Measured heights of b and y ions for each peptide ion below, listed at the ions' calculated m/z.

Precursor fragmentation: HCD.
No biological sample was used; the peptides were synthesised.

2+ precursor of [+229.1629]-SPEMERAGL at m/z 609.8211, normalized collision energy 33
132.102 | 10 y1
189.123 | 21 y2
260.160 | 7 y3
317.202 | 100 b1
416.262 | 28 y4
451.724 | 7 y8++
480.245 | 54 b6++
515.763 | 10 b7++
543.298 | 43 b3
544.274 | 20 b8++
545.304 | 4 y5
674.338 | 28 b4
676.345 | 27 y6
803.381 | 23 b5
805.387 | 4 y7
902.440 | 72 y8

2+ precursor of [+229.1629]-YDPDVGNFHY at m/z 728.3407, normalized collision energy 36
182.081 | 1 y1
319.140 | 43 y2
393.234 | 15 b1
466.208 | 5 y3
508.260 | 100 b2
580.251 | 1 y4
605.313 | 3 b3
637.273 | 3 y5
637.804 | 2 b9++
720.340 | 71 b4
736.341 | 4 y6
819.409 | 13 b5
876.430 | 23 b6
948.421 | 5 y8
990.473 | 49 b7
1137.541 | 14 b8

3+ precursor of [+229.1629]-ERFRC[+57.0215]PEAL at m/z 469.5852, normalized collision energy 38
132.102 | 100 y1
203.139 | 36 y2
258.161 | 23 b2++
409.745 | 36 b4++
429.234 | 10 y4
489.761 | 5 b5++
524.771 | 10 y8++
538.287 | 10 b6++
602.808 | 46 b7++
638.327 | 5 b8++
892.435 | 5 y7

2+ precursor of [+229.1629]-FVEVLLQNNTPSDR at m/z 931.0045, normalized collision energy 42
175.119 | 92 y1
290.146 | 6 y2
377.239 | 100 b1
474.231 | 36 y4
476.307 | 39 b2
575.278 | 8 y5
605.350 | 94 b3
689.321 | 5 y6
704.418 | 53 b4
803.364 | 4 y7
817.502 | 37 b5
930.586 | 10 b6
931.423 | 3 y8
1044.507 | 6 y9
1058.645 | 2 b7
1157.591 | 5 y10
1172.688 | 1 b8
1256.659 | 4 y11
1385.702 | 2 y12
1484.770 | 2 y13

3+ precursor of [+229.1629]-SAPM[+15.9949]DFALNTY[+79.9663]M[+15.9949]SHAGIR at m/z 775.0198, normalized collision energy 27
175.119 | 43 y1
277.164 | 8 y5++
288.203 | 8 y2
345.224 | 40 y3
388.239 | 30 b2
394.198 | 4 y7++
416.262 | 43 y4
515.712 | 10 y8++
553.320 | 14 y5
566.236 | 42 y9++
623.258 | 97 y10++
632.328 | 17 b4
640.353 | 26 y6
679.800 | 72 y11++
715.318 | 23 y12++
747.354 | 100 b5
787.388 | 27 y7
788.853 | 17 y13++
894.423 | 25 b6
954.399 | 15 b14++
965.460 | 86 b7
989.918 | 16 b15++
1030.418 | 27 y8
1074.970 | 13 b17++
1078.544 | 51 b8
1131.465 | 31 y9
1192.587 | 11 b9
1245.508 | 55 y10
1358.592 | 12 y11
1429.629 | 8 y12

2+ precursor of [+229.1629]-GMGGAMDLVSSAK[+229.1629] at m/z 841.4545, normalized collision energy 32
287.192 | 23 b1
376.276 | 58 y1
418.232 | 27 b2
447.313 | 27 y2
475.254 | 15 b3
532.275 | 19 b4
534.345 | 31 y3
603.312 | 31 b5
621.377 | 69 y4
720.445 | 27 y5
734.353 | 19 b6
849.380 | 100 b7
948.556 | 19 y7
962.464 | 35 b8
1061.532 | 31 b9
1079.597 | 12 y8
1148.564 | 12 b10
1150.634 | 8 y9
1207.655 | 8 y10
1235.596 | 8 b11
1264.677 | 12 y11
1306.633 | 8 b12
1395.717 | 4 y12

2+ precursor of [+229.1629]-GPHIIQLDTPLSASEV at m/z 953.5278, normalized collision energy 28
334.161 | 11 y3
492.230 | 11 y5
521.303 | 14 b3
552.324 | 39 b8++
602.848 | 99 b9++
634.387 | 28 b4
651.374 | 32 b10++
702.367 | 68 y7
707.916 | 75 b11++
747.471 | 42 b5
751.432 | 47 b12++
786.951 | 23 b13++
803.415 | 19 y8
830.467 | 36 b14++
875.530 | 34 b6
894.988 | 59 b15++
988.614 | 31 b7
1103.641 | 55 b8
1204.689 | 100 b9
1414.826 | 23 b11

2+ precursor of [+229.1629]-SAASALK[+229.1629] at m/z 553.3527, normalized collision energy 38
317.202 | 18 b1
376.276 | 100 y1
388.239 | 19 b2
459.276 | 19 b3
489.360 | 40 y2
546.308 | 14 b4
560.397 | 11 y3
617.346 | 20 b5
647.429 | 18 y4
718.466 | 16 y5
730.430 | 23 b6
789.503 | 16 y6

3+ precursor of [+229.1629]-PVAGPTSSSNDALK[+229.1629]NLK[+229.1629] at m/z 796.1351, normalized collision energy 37
327.223 | 4 b1
376.276 | 40 y1
426.291 | 60 b2
480.834 | 12 y4++
489.360 | 16 y2
497.328 | 49 b3
537.376 | 12 y5++
554.350 | 29 b4
572.895 | 100 y6++
603.403 | 27 y3
630.408 | 7 y7++
687.429 | 9 y8++
730.945 | 7 y9++
752.450 | 8 b6
817.978 | 7 y11++
839.482 | 8 b7
868.501 | 4 y12++
892.501 | 15 b14++
917.028 | 21 y13++
926.514 | 5 b8
945.538 | 41 y14++
949.523 | 12 b15++
960.661 | 11 y4
981.057 | 35 y15++
1006.065 | 7 b16++
1013.547 | 3 b9
1030.591 | 6 y16++
1073.745 | 5 y5
1144.782 | 6 y6
1242.616 | 23 b11
1313.653 | 3 b12
1426.738 | 2 b13
1460.884 | 2 y9

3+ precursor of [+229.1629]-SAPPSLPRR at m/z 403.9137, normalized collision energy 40
175.119 | 54 y1
214.640 | 6 y3++
271.182 | 2 y4++
317.202 | 26 b1
331.220 | 1 y2
363.224 | 11 y6++
388.239 | 100 b2
411.751 | 9 y7++
428.273 | 9 y3
447.269 | 2 y8++
485.292 | 4 b3
541.357 | 2 y4
628.389 | 3 y5
669.377 | 7 b5
725.442 | 7 y6
822.494 | 2 y7

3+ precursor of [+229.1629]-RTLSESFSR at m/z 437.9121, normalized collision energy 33
175.119 | 100 y1
193.639 | 42 b1++
205.113 | 7 y3++
244.163 | 37 b2++
248.629 | 9 y4++
262.151 | 39 y2
300.705 | 12 b3++
344.221 | 16 b4++
356.667 | 2 y6++
408.742 | 59 b5++
409.219 | 34 y3
452.258 | 65 b6++
496.251 | 79 y4
525.793 | 37 b7++
569.309 | 32 b8++
625.294 | 24 y5
712.326 | 31 y6
816.478 | 1 b5
825.410 | 9 y7
903.510 | 5 b6
926.458 | 5 y8

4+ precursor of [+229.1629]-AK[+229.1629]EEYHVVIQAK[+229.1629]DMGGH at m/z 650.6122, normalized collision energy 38
156.077 | 90 y1
213.098 | 15 y2
270.120 | 13 y3
301.207 | 2 b1
329.736 | 2 b2++
394.258 | 7 b3++
401.160 | 9 y4
406.229 | 28 b6+++
437.226 | 1 y6++
439.252 | 11 b7+++
458.779 | 42 b4++
472.275 | 6 b8+++
472.745 | 1 y7++
509.969 | 1 b9+++
516.187 | 5 y5
540.310 | 74 b5++
576.335 | 1 b11+++
593.316 | 3 y9++
608.840 | 100 b6++
642.850 | 2 y10++
658.374 | 31 b7++
692.384 | 1 y11++
695.421 | 2 b12+++
707.908 | 17 b8++
733.763 | 7 b13+++
764.450 | 3 b9++
777.443 | 1 b14+++
787.508 | 1 b3
796.450 | 2 b15+++
815.457 | 5 b16+++
828.480 | 2 b10++
873.445 | 5 y6
916.550 | 7 b4
944.482 | 7 y7
1072.541 | 5 y8
1079.614 | 6 b5
1185.625 | 4 y9
1216.673 | 1 b6
1284.693 | 2 y10

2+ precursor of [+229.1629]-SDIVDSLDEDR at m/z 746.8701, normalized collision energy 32
175.119 | 99 y1
290.146 | 50 y2
317.202 | 14 b1
419.188 | 77 y3
432.229 | 83 b2
534.215 | 5 y4
545.313 | 38 b3
644.382 | 30 b4
647.299 | 3 y5
734.332 | 91 y6
759.409 | 100 b5
846.441 | 23 b6
849.358 | 13 y7
948.427 | 16 y8
959.525 | 10 b7
1061.511 | 33 y9
1074.552 | 53 b8
1176.538 | 9 y10
1203.594 | 14 b9
1318.621 | 29 b10

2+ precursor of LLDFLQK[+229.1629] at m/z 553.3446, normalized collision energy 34
227.175 | 13 b2
342.202 | 51 b3
376.276 | 45 y1
504.334 | 100 y2
617.418 | 52 y3
764.487 | 22 y4
879.514 | 51 y5